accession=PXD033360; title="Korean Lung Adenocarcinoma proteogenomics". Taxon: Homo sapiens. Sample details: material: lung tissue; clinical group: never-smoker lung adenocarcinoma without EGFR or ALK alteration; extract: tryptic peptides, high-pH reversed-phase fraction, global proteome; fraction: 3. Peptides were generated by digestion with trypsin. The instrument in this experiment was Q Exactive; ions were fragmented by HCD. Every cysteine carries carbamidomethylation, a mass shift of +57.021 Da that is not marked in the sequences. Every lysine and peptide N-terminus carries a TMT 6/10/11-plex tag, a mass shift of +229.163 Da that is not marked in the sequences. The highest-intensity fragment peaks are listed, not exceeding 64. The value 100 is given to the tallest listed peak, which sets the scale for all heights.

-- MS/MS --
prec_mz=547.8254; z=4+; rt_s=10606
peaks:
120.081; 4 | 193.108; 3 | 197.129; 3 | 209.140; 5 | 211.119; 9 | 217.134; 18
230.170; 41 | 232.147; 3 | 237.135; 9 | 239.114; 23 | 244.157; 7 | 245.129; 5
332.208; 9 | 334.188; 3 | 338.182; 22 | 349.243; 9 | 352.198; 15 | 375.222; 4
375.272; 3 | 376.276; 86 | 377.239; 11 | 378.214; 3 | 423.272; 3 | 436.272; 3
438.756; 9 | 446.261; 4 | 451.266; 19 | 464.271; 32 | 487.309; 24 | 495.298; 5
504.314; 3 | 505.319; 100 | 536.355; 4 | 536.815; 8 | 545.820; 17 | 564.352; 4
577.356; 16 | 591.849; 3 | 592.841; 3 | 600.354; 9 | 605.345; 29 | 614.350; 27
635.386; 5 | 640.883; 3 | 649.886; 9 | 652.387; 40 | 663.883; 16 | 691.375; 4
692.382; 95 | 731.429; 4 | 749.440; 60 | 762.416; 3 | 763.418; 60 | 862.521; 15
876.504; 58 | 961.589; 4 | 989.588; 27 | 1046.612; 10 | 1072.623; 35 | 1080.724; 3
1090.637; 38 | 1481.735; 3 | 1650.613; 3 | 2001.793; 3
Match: FSLDALITHVLPFEK
Probability correct: 99%
Modified residues: only the fixed ones | Monoisotopic mass: 2187.2709 Da | Backbone bonds with an ion: 14 of 14 | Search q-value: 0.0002 | Neutral mass: 2187.272 Da | Order not fixed by the main ion series: none
Peaks accounted for: 376.276 is y1 | 505.319 is y2 | 652.387 is y3 | 749.440 is y4 | 375.222 is y4^2+ | 862.521 is y5 | 961.589 is y6 | 600.354 is y8^2+ | 377.239 is b1 | 464.271 is b2 | 577.356 is b3 | 692.382 is b4 | 763.418 is b5 | 876.504 is b6 | 989.588 is b7 | 1090.637 is b8 | 614.350 is b9^2+ | 663.883 is b10^2+ | 487.309 is y2-18 | 244.157 is y2-18^2+ | 731.429 is y4-18 | 446.261 is b2-18 | 1072.623 is b8-18 | 605.345 is b9-18^2+ | 349.243 is a1 | 436.272 is a2 | 209.140 is internal HV-28 | 211.119 is internal TH-28 | 217.134 is internal PF-28 | 237.135 is internal HV | 239.114 is internal TH | 245.129 is internal PF | 334.188 is internal ITH-18 | 338.182 is internal THV | 352.198 is internal ITH | 451.266 is internal ITHV | 120.081 is immonium F | 230.170 is intact tag